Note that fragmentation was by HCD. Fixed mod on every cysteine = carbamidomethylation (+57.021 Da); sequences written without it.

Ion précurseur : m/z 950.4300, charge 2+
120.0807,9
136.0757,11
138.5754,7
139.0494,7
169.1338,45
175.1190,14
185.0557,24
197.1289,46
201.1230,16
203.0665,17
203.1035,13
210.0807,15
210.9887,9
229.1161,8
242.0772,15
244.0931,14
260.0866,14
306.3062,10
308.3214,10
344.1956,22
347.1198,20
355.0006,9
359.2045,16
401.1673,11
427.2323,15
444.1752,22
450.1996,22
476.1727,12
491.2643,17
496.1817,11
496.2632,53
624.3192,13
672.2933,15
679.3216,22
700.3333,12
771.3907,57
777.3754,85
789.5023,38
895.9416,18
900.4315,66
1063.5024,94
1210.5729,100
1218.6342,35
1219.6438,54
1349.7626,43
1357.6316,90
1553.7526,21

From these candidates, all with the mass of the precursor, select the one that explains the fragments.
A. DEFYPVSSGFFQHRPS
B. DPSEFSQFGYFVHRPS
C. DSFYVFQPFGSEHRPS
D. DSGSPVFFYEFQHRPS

D, namely DSGSPVFFYEFQHRPS.

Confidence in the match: 90%
Peak identities: 203.1035 is y2 +PS | 359.2045 is y3 +R | 496.2632 is y4 +H | 624.3192 is y5 +Q | 771.3907 is y6 +F | 900.4315 is y7 +E | 1063.5024 is y8 +Y | 1210.5729 is y9 +F | 1357.6316 is y10 +F | 679.3216 is y10++ | 1553.7526 is y12 +PV | 777.3754 is y12++ | 203.0665 is b2 +DS | 260.0866 is b3 +G | 347.1198 is b4 +S | 444.1752 is b5 +P | 185.0557 is b2-H2O | 242.0772 is b3-H2O | 672.2933 is b7-H2O | 169.1338 is int PV-CO | 197.1289 is int PV | 344.1956 is int PVF | 491.2643 is int PVFF | 120.0807 is imm F | 136.0757 is imm Y